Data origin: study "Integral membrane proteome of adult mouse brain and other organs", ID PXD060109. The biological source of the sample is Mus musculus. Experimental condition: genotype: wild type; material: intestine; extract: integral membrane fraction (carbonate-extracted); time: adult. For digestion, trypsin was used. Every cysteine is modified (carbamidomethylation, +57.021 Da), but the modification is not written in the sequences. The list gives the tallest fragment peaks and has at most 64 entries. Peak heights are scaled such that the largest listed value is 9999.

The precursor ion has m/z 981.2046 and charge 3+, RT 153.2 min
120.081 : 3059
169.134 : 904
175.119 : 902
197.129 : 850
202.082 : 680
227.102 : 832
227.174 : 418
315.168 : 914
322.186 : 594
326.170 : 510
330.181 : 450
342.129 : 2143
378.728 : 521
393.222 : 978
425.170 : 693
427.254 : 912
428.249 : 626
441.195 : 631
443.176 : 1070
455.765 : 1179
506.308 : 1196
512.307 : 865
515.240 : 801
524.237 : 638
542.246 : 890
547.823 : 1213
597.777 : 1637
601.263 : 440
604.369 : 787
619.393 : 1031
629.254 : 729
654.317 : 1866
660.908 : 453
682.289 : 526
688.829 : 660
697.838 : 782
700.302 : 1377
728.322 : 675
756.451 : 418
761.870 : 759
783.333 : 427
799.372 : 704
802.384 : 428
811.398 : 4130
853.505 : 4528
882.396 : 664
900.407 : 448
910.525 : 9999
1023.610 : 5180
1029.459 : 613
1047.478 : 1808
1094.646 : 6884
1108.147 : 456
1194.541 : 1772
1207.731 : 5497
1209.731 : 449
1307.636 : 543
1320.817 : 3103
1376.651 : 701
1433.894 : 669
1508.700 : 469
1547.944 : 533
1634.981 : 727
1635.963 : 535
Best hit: VPEDTWATFFLSNLLLALGPHLLAFR - low, 60%; or PVEDTWATFFLSNLLLALGPHLLAFR - very low, 35%
Fragment annotation for the leading candidate: 120.081 imm. F; 169.134 a(2); 175.119 y(1); 197.129 b(2); 202.082 int(SN); 227.102 int(PE); 227.174 int(LL); 315.168 int(LSN); 322.186 y(2); 326.170 b(3); 342.129 int(PED); 378.728 y(6)++; 393.222 y(3); 427.254 y(7)++; 428.249 int(LSNL); 441.195 b(4); 443.176 int(PEDT); 455.765 y(8)++; 506.308 y(4); 512.307 y(9)++; 524.237 b(5)-H2O; 542.246 b(5); 547.823 y(10)++; 604.369 y(11)++; 619.393 y(5); 629.254 int(PEDTW); 660.908 y(12)++; 728.322 b(6); 756.451 y(6); 799.372 b(7); 853.505 y(7); 882.396 b(8)-H2O; 900.407 b(8); 910.525 y(8); 1023.610 y(9); 1029.459 b(9)-H2O; 1047.478 b(9); 1094.646 y(10); 1194.541 b(10); 1207.731 y(11); 1307.636 b(11); 1320.817 y(12); 1376.651 b(12)-H2O; 1433.894 y(13); 1508.700 b(13); 1547.944 y(14); 1634.981 y(15)